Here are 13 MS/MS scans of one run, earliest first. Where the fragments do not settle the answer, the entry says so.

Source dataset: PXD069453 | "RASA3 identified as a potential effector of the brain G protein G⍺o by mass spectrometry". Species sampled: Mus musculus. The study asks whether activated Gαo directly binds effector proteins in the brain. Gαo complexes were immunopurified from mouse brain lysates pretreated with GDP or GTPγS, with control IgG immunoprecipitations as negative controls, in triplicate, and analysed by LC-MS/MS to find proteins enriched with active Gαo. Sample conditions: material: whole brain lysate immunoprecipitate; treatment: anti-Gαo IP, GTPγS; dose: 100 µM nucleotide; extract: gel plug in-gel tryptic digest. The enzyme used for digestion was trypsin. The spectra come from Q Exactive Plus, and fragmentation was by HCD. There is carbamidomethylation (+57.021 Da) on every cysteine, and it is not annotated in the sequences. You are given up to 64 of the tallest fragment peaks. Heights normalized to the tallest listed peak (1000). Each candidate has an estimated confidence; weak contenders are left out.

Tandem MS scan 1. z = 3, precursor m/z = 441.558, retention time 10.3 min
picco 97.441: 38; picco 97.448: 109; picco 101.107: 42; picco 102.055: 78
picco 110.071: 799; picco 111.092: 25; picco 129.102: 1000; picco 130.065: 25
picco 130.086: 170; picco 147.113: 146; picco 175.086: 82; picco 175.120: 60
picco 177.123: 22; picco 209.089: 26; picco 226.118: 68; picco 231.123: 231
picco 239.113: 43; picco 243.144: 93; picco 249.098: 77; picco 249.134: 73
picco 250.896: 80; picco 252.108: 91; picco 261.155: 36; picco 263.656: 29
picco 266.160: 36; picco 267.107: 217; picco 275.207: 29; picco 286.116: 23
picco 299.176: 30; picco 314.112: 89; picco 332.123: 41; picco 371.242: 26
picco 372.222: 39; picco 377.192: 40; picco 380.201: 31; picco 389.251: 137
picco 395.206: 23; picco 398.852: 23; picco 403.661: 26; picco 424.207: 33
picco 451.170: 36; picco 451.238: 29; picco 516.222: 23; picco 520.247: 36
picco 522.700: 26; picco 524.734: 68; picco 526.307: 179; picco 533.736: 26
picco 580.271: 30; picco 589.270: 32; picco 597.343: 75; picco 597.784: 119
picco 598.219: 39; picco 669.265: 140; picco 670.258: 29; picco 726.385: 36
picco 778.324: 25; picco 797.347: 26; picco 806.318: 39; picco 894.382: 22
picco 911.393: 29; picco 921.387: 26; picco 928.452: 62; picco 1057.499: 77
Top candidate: KHEW(+15.99)EAHNKK
Match probability: 90%
Modifications: oxidation on W4
Fragment assignments: 101.107 a1; 102.055 imm E; 110.071 imm H; 129.102 y1-H2O; 130.086 y1-NH3; 147.113 y1; 239.113 int(HE-CO); 243.144 int(NK); 249.098 int(HE-H2O); 249.134 b2-NH3; 252.108 int(HN); 263.656 y4++; 266.160 b2; 267.107 int(HE); 275.207 y2; 299.176 y5++; 314.112 int(EW(+15.99)-H2O); 332.123 int(EW(+15.99)); 371.242 y3-H2O; 372.222 y3-NH3; 377.192 b3-H2O; 380.201 int(HNK); 389.251 y3; 395.206 b3; 451.238 int(AHNK); 516.222 b8-NH3++; 520.247 y8-H2O++; 524.734 b8++; 526.307 y4; 580.271 b9-NH3++; 589.270 y9-NH3++; 597.343 y5; 597.784 y9++; 598.219 int(HEW(+15.99)E); 726.385 y6; 797.347 b6; 928.452 y7; 1057.499 y8

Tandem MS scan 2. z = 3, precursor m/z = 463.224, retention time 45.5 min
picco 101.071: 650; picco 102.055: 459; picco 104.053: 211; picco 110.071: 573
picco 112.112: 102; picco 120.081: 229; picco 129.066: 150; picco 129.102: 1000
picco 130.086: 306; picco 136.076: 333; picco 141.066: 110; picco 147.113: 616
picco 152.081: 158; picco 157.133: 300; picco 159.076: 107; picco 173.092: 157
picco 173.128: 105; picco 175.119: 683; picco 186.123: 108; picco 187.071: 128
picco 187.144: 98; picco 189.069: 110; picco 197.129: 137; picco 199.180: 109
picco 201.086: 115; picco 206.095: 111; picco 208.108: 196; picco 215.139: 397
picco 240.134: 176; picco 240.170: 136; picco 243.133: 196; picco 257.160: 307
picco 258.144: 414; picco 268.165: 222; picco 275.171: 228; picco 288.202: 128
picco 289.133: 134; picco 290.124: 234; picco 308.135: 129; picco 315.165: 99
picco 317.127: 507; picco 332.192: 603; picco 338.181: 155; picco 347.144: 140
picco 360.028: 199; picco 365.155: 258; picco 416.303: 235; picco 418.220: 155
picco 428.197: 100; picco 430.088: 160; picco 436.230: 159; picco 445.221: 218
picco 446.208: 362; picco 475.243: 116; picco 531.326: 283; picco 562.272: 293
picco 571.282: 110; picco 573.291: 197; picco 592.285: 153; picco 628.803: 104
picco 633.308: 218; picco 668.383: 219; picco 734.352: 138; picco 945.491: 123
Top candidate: (+26.02)-LQAGEETASHYR
Match probability: 70%
Fragment assignments: 101.071 imm Q; 102.055 imm E; 110.071 imm H; 112.112 a1; 136.076 imm Y; 175.119 y1; 240.170 a2; 268.165 b2; 338.181 y2; 475.243 y3; 562.272 y4; 633.308 y5; 734.352 y6

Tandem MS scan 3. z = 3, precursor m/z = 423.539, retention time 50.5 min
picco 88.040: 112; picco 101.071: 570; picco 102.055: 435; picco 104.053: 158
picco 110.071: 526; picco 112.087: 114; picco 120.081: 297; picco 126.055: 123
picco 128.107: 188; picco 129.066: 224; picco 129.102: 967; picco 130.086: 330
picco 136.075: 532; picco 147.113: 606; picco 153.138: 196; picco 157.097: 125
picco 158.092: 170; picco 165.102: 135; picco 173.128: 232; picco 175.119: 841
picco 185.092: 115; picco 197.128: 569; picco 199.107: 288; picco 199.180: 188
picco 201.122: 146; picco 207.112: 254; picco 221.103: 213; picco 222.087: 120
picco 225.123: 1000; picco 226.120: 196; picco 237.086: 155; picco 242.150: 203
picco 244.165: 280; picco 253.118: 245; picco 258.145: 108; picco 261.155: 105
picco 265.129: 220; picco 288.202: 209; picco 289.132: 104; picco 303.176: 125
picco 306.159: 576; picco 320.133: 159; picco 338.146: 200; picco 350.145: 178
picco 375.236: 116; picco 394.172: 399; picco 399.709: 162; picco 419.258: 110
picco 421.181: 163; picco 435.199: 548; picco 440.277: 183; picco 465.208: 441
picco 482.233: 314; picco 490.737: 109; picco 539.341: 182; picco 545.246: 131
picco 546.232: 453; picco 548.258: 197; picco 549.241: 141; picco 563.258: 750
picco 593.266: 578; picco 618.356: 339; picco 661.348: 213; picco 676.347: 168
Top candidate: (+26.02)-THEAQIQEMR
Match probability: 85%
Modifications: an acetaldehyde adduct on the N-terminus
Fragment assignments: 101.071 imm Q; 102.055 imm E; 104.053 imm M; 110.071 imm H; 112.087 imm R-NH3; 158.092 y1-NH3; 175.119 y1; 265.129 b2; 289.132 y2-NH3; 306.159 y2; 320.133 int(HEA-H2O); 338.146 int(HEA); 394.172 b3; 435.199 y3; 465.208 b4; 482.233 b8++; 545.246 y4-H2O; 546.232 y4-NH3; 563.258 y4; 593.266 b5; 676.347 y5

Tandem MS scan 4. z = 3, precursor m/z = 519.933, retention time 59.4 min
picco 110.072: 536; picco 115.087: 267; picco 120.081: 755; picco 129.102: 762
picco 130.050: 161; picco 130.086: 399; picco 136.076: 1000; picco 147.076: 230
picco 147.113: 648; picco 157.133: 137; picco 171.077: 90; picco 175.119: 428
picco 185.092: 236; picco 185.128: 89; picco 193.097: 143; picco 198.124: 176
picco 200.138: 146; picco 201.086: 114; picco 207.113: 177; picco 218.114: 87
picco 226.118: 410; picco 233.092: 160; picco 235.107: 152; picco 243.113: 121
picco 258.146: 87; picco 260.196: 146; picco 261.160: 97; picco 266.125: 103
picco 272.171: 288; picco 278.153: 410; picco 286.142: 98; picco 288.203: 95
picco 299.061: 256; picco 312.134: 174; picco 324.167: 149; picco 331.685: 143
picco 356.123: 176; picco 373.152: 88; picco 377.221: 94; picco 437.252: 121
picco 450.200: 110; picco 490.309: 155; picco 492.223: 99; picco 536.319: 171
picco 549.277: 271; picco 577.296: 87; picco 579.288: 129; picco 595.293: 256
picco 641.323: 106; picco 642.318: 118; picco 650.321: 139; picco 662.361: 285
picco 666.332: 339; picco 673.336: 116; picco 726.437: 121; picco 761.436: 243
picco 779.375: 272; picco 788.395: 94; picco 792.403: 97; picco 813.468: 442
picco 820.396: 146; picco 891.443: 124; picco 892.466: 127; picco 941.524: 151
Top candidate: HQALQ(+0.98)AEIAGHEPR
Match probability: 90%
Could also be: HQ(+0.98)ALQAEIAGHEPR 5%
Localization is not certain.
Modifications: deamidation on Q5
Fragment assignments (best match): 110.072 imm H; 175.119 y1; 266.125 b2; 272.171 y2; 579.288 b5; 595.293 y5; 650.321 b6; 666.332 y6; 779.375 b7; 891.443 y8-NH3; 892.466 b8

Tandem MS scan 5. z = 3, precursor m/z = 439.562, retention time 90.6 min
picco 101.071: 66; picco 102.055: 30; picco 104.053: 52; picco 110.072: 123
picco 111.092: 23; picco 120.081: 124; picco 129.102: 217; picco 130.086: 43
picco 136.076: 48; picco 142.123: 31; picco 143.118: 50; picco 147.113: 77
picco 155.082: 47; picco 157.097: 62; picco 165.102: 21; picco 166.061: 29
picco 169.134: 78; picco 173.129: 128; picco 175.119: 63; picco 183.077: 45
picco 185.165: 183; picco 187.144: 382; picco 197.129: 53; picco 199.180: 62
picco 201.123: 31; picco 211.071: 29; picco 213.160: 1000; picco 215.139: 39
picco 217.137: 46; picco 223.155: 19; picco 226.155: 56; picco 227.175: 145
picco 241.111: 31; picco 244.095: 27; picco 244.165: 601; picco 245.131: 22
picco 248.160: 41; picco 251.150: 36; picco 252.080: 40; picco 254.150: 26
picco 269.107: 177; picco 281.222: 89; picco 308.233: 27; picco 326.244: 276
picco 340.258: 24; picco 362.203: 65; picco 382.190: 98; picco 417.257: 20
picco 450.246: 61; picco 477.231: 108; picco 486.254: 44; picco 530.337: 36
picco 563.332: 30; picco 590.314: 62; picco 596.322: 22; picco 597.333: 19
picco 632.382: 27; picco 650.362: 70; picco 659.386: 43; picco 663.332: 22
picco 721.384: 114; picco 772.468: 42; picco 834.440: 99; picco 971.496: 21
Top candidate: TIMHLMIN(+0.98)NTK
Match probability: 95%
Modifications: deamidation on N8
Fragment assignments: 104.053 imm M; 110.072 imm H; 129.102 y1-H2O; 130.086 y1-NH3; 147.113 y1; 187.144 a2; 197.129 b2-H2O; 215.139 b2; 248.160 y2; 362.203 y3; 382.190 int(IMH); 477.231 y4; 486.254 y8++; 590.314 y5; 596.322 b5; 834.440 y7; 971.496 y8

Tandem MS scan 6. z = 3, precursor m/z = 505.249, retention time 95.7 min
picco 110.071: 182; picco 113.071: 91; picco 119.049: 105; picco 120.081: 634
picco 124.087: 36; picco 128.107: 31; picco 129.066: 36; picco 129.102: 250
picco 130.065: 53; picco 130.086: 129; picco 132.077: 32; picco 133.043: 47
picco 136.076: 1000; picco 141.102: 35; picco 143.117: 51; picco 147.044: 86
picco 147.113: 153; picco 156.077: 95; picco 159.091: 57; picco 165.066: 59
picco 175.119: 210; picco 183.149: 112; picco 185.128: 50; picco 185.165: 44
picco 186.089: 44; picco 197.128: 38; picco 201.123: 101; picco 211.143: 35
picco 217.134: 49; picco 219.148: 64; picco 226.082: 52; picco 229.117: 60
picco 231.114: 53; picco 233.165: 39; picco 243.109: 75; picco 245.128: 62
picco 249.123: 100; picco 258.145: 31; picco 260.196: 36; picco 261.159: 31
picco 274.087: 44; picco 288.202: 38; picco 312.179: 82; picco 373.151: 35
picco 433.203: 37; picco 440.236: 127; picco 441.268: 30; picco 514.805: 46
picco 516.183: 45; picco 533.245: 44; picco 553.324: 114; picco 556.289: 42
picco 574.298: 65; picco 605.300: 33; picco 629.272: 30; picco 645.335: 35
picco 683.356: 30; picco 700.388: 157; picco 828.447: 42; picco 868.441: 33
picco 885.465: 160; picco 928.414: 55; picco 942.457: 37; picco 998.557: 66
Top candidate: (+42.01)-ACNQLGQFLQHR
Match probability: 90%
Modifications: acetylation on the N-terminus
Fragment assignments: 110.071 imm H; 120.081 imm F; 133.043 imm C(cam); 175.119 y1; 274.087 b2; 312.179 y2; 440.236 y3; 516.183 b4; 553.324 y4; 629.272 b5; 683.356 y5-NH3; 700.388 y5; 828.447 y6; 868.441 y7-NH3; 885.465 y7; 998.557 y8

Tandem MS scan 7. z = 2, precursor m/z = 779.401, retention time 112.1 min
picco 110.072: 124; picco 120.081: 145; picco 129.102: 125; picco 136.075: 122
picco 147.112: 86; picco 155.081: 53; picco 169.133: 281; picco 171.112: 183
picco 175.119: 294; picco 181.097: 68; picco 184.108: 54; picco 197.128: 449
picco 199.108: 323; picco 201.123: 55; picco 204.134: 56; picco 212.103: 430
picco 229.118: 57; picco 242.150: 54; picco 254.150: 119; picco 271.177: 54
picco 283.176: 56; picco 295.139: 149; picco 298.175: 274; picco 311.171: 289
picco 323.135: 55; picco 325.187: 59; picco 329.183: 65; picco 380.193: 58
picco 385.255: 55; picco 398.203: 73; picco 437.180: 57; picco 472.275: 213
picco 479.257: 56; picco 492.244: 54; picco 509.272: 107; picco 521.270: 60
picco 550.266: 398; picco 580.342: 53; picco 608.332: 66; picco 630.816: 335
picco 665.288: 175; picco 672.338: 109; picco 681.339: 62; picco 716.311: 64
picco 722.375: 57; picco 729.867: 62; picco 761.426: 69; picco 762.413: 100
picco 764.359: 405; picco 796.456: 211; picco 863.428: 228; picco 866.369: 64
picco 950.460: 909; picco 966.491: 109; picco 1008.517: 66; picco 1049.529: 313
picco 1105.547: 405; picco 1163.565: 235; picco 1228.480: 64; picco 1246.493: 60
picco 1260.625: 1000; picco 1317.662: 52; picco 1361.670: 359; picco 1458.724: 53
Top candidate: none found

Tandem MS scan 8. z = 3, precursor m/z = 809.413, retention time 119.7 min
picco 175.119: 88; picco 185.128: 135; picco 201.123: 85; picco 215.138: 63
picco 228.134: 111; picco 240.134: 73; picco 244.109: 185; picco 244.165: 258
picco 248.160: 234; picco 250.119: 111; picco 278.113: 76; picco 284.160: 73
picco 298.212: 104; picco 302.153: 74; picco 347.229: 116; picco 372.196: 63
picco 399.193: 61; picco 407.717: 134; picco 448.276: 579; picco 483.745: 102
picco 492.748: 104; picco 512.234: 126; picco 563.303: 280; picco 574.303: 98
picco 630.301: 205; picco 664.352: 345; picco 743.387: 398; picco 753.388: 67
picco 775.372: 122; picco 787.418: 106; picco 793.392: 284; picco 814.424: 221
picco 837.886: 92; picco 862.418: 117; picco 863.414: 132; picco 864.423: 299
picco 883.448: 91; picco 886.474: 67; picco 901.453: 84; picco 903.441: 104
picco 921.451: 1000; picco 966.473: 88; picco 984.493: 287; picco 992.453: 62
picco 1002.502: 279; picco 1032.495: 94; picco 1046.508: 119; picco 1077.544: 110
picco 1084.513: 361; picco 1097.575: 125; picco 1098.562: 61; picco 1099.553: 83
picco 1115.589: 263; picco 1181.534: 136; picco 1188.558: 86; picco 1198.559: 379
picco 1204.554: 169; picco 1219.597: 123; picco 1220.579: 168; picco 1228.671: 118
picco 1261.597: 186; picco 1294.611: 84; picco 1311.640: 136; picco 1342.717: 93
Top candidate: KNQMQIASTLLNYGAETN(+0.98)TVTK
Match probability: 99%
Modifications: deamidation on N18
Fragment assignments: 185.128 int(IA); 201.123 int(TV); 215.138 int(TL); 228.134 int(LN); 248.160 y2; 250.119 int(NY-CO); 278.113 int(NY); 347.229 y3; 372.196 b6++; 407.717 b7++; 448.276 y4; 492.748 b9-H2O++; 563.303 y5; 630.301 b5; 664.352 y6; 743.387 b6; 753.388 b13++; 793.392 y7; 814.424 b7; 864.423 y8; 883.448 b8-H2O; 901.453 b8; 903.441 y9-H2O; 921.451 y9; 984.493 b9-H2O; 1002.502 b9; 1084.513 y10; 1097.575 b10-H2O; 1098.562 b10-NH3; 1115.589 b10; 1181.534 y11-NH3; 1198.559 y11; 1228.671 b11; 1294.611 y12-NH3; 1311.640 y12; 1342.717 b12

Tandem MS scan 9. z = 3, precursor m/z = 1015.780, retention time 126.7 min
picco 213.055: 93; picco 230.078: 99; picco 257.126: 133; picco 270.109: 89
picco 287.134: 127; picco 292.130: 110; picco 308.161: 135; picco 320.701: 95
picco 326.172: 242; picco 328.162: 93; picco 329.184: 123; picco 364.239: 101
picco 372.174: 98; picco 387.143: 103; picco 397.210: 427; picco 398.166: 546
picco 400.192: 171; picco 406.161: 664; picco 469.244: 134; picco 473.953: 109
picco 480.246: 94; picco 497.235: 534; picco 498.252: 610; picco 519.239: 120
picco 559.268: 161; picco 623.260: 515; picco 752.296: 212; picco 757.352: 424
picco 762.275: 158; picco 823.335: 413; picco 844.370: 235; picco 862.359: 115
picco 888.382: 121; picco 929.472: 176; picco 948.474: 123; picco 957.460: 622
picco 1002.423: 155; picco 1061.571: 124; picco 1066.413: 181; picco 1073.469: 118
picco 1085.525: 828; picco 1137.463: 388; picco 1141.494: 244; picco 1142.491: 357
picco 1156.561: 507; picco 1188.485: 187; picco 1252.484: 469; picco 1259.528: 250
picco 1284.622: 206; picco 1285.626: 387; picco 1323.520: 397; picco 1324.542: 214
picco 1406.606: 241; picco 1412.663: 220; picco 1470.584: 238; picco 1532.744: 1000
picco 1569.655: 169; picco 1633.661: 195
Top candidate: RQDLEDSLQAQQYFADANEAES(+27.99)WM(+15.99)R
Match probability: 60%
Could also be: RQDLEDSLQAQQYFADANEAES(+27.99)W(+15.99)MR 25%
Localization is not certain.
Fragment assignments (best match): 292.130 int(QY); 328.162 int(QAQ); 400.192 b3; 623.260 y4; 752.296 y5; 757.352 b6; 823.335 y6; 844.370 b7; 888.382 y7-CH4SO; 957.460 b8; 1002.423 y8-CH4SO; 1066.413 y8; 1085.525 b9; 1137.463 y9; 1156.561 b10; 1188.485 y10-CH4SO; 1252.484 y10; 1259.528 y11-CH4SO; 1284.622 b11; 1323.520 y11; 1412.663 b12; 1470.584 y12; 1569.655 y13-CH4SO; 1633.661 y13

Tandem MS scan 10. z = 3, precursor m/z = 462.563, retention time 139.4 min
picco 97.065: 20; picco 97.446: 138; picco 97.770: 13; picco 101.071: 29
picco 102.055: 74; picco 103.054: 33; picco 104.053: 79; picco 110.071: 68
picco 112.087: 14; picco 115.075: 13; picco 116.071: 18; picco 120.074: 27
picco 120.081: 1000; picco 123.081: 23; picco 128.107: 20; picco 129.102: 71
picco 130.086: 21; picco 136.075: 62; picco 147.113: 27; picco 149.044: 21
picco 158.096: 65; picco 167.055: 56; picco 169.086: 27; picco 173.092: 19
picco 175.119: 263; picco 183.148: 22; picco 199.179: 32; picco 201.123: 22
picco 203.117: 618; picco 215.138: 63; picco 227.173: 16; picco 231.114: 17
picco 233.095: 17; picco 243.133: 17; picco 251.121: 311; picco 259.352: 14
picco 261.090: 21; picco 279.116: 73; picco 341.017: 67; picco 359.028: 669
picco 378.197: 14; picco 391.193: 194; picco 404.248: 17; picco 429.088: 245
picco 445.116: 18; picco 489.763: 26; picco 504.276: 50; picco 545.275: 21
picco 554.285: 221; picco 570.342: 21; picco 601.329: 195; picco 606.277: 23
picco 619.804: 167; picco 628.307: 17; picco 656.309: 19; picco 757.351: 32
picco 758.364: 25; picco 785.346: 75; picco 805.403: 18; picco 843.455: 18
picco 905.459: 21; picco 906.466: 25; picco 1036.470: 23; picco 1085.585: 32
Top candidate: FMELLEPLSER and a sodium ion in place of a proton (+21.982 Da), position not fixed by the fragments
Match probability: 90%
Fragment assignments: 102.055 imm E; 104.053 imm M; 112.087 imm R-NH3; 120.081 imm F; 175.119 y1; 199.179 int(LL-CO); 201.123 int(LS); 215.138 int(LE-CO); 227.173 int(LL); 243.133 int(LE); 251.121 a2; 279.116 b2; 378.197 int(E(+21.98)LL); 391.193 y3; 504.276 y4; 545.275 y9-H2O++; 554.285 y9++; 601.329 y5; 619.804 y10++; 656.309 b5; 757.351 a6; 785.346 b6; 843.455 y7

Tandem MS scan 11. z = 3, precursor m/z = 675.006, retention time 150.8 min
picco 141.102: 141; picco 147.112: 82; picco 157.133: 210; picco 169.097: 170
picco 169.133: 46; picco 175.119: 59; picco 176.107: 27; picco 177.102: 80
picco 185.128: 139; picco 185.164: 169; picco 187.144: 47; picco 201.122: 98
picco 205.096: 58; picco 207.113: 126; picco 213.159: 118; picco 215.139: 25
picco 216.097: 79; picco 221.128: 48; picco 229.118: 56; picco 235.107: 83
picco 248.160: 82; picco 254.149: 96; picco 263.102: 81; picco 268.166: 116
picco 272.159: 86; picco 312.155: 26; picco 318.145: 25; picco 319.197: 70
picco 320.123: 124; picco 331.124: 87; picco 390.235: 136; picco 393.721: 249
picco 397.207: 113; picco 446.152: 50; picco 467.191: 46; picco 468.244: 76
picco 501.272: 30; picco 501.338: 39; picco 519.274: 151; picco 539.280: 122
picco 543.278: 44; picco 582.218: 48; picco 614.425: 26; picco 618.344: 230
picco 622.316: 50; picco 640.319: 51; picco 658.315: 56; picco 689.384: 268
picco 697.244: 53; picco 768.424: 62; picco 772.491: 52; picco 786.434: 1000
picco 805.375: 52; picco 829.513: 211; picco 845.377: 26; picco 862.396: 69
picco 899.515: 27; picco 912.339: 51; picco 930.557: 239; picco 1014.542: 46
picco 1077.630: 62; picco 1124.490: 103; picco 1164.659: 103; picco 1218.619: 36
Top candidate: LVSQDN(+0.98)FGFDLPAVEAATK
Match probability: 95%
Modifications: deamidation on N6
Fragment assignments: 141.102 int(PA-CO); 147.112 y1; 169.097 int(PA); 177.102 int(FG-CO); 185.164 a2; 201.122 int(DL-CO); 205.096 int(FG); 213.159 b2; 216.097 int(SQ); 229.118 int(DL); 235.107 int(N(+0.98)F-CO); 248.160 y2; 263.102 int(N(+0.98)F); 268.166 int(PAV); 319.197 y3; 320.123 int(N(+0.98)FG); 331.124 int(SQD); 390.235 y4; 393.721 y8++; 397.207 int(DLPA); 446.152 int(SQDN(+0.98)); 467.191 int(N(+0.98)FGF); 468.244 int(PAVEA); 501.272 y5-H2O; 519.274 y5; 539.280 int(PAVEAA); 543.278 b5; 618.344 y6; 689.384 y7; 768.424 y8-H2O; 786.434 y8; 805.375 b7; 845.377 b8-NH3; 862.396 b8; 899.515 y9; 1014.542 y10; 1124.490 b10; 1218.619 y12

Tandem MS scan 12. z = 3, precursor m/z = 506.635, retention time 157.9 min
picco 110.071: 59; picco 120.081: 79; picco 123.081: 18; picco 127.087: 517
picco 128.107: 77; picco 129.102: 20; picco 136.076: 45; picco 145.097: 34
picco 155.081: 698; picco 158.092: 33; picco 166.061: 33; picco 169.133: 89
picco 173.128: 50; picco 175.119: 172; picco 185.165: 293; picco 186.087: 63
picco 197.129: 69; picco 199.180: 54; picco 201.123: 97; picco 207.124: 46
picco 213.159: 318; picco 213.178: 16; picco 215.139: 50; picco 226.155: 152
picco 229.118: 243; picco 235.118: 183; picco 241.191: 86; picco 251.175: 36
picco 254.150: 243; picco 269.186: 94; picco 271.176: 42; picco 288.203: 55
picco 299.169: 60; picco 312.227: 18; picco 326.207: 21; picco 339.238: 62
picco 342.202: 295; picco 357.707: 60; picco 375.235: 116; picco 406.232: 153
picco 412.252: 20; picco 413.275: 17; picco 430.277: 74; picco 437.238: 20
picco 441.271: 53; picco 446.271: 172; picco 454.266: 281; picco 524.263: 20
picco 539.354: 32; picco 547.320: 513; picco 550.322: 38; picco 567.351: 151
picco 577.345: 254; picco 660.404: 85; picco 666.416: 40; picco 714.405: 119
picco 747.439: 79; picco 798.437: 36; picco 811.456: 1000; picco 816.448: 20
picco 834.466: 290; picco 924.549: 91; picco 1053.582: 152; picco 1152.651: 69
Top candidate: unknown

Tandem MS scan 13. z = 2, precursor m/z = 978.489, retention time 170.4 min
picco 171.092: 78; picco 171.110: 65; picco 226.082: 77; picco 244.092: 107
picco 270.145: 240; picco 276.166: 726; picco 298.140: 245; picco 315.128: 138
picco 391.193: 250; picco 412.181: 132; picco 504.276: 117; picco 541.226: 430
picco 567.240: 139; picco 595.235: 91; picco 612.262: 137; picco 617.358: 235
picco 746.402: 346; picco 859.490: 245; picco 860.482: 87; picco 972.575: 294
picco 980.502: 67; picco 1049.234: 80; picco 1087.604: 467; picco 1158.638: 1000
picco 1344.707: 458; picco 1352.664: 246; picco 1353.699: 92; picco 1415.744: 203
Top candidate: D(-18.01)SLNEAWADLLELLDTR
Match probability: 45%
Could also be: DS(-18.01)LNEAWADLLELLDTR 35%; DSLNE(-18.01)AWADLLELLDTR 5%
Localization is not certain.
Fragment assignments (best match): 226.082 int(NE-H2O); 244.092 int(NE); 270.145 a3; 276.166 y2; 298.140 b3; 315.128 int(NEA); 391.193 y3; 412.181 b4; 504.276 y4; 541.226 b5; 595.235 b6-NH3; 612.262 b6; 617.358 y5; 746.402 y6; 859.490 y7; 972.575 y8; 1087.604 y9; 1158.638 y10; 1344.707 y11; 1415.744 y12